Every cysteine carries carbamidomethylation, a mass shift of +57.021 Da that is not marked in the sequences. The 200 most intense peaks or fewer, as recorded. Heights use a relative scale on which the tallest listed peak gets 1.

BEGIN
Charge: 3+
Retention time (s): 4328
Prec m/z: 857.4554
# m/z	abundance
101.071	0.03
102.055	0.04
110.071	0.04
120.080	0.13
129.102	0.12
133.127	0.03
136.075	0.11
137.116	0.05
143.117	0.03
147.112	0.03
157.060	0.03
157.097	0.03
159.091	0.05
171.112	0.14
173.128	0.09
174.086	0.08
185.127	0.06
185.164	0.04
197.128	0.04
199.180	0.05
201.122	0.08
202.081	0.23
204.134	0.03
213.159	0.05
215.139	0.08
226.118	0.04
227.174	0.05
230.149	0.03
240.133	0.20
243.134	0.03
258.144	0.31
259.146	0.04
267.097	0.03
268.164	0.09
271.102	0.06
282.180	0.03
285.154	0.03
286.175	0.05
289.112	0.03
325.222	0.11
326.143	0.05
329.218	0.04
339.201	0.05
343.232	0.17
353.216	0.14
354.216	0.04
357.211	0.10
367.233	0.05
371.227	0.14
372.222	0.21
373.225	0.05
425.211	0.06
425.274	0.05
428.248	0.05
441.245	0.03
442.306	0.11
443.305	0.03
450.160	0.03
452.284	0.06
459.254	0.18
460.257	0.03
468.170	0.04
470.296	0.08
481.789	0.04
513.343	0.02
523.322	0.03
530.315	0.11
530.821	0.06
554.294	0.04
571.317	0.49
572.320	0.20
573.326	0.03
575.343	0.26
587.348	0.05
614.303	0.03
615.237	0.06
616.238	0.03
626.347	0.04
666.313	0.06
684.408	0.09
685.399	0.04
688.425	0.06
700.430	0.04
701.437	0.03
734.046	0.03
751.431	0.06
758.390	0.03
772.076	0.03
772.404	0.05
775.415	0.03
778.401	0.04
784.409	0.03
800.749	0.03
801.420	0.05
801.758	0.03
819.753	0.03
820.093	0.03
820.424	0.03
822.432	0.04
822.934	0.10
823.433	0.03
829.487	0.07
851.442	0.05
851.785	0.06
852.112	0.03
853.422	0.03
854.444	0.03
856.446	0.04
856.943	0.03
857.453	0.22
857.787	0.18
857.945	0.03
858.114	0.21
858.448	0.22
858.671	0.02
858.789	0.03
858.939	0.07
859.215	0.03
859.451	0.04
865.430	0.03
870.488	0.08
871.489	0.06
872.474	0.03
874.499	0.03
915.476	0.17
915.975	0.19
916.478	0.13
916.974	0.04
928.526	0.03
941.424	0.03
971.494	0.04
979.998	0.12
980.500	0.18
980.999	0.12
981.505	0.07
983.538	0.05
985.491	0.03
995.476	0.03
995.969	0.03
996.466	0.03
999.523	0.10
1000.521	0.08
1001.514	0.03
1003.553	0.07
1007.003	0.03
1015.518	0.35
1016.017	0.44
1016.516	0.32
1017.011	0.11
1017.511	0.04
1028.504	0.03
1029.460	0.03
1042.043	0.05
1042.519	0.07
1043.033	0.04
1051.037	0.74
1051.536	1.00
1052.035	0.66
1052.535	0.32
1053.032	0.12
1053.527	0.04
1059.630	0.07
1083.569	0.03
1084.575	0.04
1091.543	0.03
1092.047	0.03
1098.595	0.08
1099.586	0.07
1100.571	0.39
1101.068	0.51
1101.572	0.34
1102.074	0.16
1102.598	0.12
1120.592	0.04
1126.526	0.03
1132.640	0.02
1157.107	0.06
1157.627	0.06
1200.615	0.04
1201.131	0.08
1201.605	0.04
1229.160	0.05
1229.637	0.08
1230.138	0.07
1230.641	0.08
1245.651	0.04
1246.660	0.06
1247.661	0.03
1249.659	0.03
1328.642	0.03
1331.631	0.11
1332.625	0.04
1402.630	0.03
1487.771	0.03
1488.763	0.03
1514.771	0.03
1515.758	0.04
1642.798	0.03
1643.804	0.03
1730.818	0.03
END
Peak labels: 102.055 -> E immonium, 120.080 -> F immonium, 129.102 -> y1-H2O, 143.117 -> a2, 147.112 -> y1, 159.091 -> W immonium, 171.112 -> b2, 173.128 -> internal SL-CO, 185.164 -> internal LV-CO, 201.122 -> internal SL, 204.134 -> y2, 213.159 -> internal LV, 215.139 -> internal EL-CO, 226.118 -> internal PAG, 230.149 -> a3, 240.133 -> b3-H2O, 243.134 -> internal EL, 258.144 -> b3, 259.146 -> b3 13C, 329.218 -> internal LKS, 343.232 -> a4, 353.216 -> b4-H2O, 357.211 -> internal GSLV, 371.227 -> b4, 372.222 -> y4, 373.225 -> y4 13C, 441.245 -> y5-H2O, 452.284 -> b5-H2O, 459.254 -> y5, 460.257 -> y5 13C, 470.296 -> b5, 523.322 -> b6-H2O, 587.348 -> y6, 700.430 -> y7, 701.437 -> y7 13C, 800.749 -> y22+++, 822.432 -> y15++, 851.442 -> p-H2O+++, 857.453 -> p+++, 857.787 -> p+++ 13C, 858.114 -> p+++ 13C2, 858.448 -> p+++ 13C3, 915.476 -> y16++, 915.975 -> y16++ 13C, 916.478 -> y16++ 13C2, 916.974 -> y16++ 13C3, 971.494 -> y17-NH3++, 979.998 -> y17++, 980.500 -> y17++ 13C, 980.999 -> y17++ 13C2, 981.505 -> y17++ 13C3, 1007.003 -> y18-NH3++, 1015.518 -> y18++, 1016.017 -> y18++ 13C, 1016.516 -> y18++ 13C2, 1017.011 -> y18++ 13C3, 1042.043 -> y19-H2O++, 1042.519 -> y19-NH3++, 1051.037 -> y19++, 1051.536 -> y19++ 13C, 1052.035 -> y19++ 13C2, 1052.535 -> y19++ 13C3, 1091.543 -> b20-NH3++, 1092.047 -> b20-NH3++ 13C, 1100.571 -> y20++, 1101.068 -> y20++ 13C, 1101.572 -> y20++ 13C2, 1102.074 -> y20++ 13C3, 1132.640 -> y11, 1157.107 -> y21++, 1200.615 -> y22++, 1487.771 -> y14, 1488.763 -> y14 13C, 1642.798 -> b15, 1643.804 -> b15 13C
Proposed peptide: LGSLVAAEWRPEEGFVELKSPAGK (prob. 99%)
Monoisotopic mass: 2569.3540 Da; Mass error: -3.8 ppm; Backbone bonds with an ion: 17 of 23; From protein: tRNA-splicing endonuclease subunit Sen54 (TSEN54, Q7Z6J9); Residues: 74-97; Taxon: Homo sapiens; Residues the ladder does not order: L1-G2, P11-E13, G14-F15, V16-E17, P21-A22

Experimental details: The sample under study is from Homo sapiens. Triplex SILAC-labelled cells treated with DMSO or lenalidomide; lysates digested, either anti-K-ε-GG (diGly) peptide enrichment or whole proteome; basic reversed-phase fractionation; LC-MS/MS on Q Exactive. Sample conditions: extract: whole proteome; method: triplex SILAC (light/medium/heavy), basic reversed-phase fractionation, Q Exactive; silac mix: light lenalidomide 1 uM, medium lenalidomide 10 uM, heavy DMSO; fraction: 17. Enzyme used for proteolysis: trypsin. Tandem mass spectra were obtained by HCD.